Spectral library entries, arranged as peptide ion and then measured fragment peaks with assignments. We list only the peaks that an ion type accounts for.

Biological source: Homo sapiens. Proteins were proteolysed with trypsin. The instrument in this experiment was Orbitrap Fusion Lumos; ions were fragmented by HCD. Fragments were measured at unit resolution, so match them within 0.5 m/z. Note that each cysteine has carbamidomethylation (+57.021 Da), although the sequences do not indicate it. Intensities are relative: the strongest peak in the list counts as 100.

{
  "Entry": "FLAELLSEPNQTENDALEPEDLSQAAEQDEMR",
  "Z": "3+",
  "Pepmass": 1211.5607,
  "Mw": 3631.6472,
  "ions": [[175.2, 27, "y1+"], [243.1, 23, "b2-H2O+"], [261.2, 30, "b2+"], [306.1, 24, "y2+"], [314.1, 30, "b3-H2O+"], [340.1, 25, "y5++"], [435.2, 26, "y3+"], [461.2, 28, "b4+"], [550.2, 26, "y4+"], [574.3, 38, "b5+"], [678.3, 32, "y5+"], [687.4, 21, "b6+"], [807.3, 48, "y6+"], [809.9, 60, "y14++"], [878.3, 67, "y7+"], [879.2, 40, "y7+ M+1"], [949.3, 71, "y8+"], [950.4, 53, "y8+ M+1"], [966.5, 21, "y17++"], [1077.5, 44, "y9+"], [1078.5, 23, "y9+ M+1"], [1164.4, 100, "y10+"], [1165.4, 73, "y10+ M+1"], [1277.5, 36, "y11+"], [1618.7, 42, "y14+"], [1619.7, 21, "y14+ M+1"]]
}
Conf.: near certain